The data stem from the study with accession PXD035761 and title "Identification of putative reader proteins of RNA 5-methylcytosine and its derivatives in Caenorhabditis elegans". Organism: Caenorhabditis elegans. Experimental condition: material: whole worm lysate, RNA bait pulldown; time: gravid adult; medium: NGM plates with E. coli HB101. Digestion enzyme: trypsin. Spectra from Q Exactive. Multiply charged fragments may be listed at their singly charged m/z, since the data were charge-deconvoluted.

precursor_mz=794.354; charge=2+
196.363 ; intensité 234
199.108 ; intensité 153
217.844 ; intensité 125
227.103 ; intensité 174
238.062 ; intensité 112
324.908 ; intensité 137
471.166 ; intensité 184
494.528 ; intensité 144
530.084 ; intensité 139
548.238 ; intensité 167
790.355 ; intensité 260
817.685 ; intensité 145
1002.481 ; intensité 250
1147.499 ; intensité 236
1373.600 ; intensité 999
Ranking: {"VDPEDELDDENVAK": "tentative, 60%", "none of these": "tentative, 40%"}
Matched peaks:
| m/z | ion |
|---|---|
| 199.108 | int. PE-CO |
| 227.103 | int. PE |
| 790.355 | y7 |
| 1147.499 | y10 |
| 1373.600 | y12 |